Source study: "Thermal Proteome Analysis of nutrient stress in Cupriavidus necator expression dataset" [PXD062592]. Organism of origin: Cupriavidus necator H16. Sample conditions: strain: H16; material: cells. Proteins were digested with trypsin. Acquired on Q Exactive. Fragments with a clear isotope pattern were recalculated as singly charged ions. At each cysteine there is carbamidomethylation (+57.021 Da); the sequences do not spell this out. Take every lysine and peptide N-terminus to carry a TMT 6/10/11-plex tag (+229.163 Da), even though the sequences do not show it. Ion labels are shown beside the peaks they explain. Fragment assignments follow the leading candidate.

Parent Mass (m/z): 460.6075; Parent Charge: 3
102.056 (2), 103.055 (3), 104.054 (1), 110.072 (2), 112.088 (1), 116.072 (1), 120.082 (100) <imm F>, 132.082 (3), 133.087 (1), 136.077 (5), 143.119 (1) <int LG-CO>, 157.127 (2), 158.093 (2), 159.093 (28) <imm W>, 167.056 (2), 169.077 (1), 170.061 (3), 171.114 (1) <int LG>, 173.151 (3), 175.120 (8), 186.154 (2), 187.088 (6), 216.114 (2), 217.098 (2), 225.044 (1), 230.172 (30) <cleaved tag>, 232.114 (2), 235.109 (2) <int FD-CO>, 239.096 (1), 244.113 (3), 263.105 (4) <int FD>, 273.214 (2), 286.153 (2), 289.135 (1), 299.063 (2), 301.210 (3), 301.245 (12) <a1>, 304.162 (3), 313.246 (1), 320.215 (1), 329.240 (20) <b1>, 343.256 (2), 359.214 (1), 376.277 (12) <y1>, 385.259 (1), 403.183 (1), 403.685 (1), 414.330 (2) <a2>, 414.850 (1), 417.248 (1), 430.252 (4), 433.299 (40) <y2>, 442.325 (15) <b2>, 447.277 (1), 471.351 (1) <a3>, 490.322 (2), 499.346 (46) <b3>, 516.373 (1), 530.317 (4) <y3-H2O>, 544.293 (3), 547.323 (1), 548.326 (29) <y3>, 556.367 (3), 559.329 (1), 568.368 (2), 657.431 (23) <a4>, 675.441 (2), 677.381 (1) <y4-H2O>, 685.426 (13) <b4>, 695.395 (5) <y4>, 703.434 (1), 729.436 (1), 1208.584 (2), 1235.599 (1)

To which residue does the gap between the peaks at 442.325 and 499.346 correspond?
Taking the difference yields 57.021, in agreement with glycine (G), residue mass 57.021.

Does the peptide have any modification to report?
No, none.

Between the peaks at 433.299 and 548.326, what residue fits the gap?
Gap of 115.027 observed, consistent with residue mass 115.027 for aspartate (D).

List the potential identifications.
{"VLGWFDGK": "99%"}

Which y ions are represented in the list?
y1, y2, y3 and y4.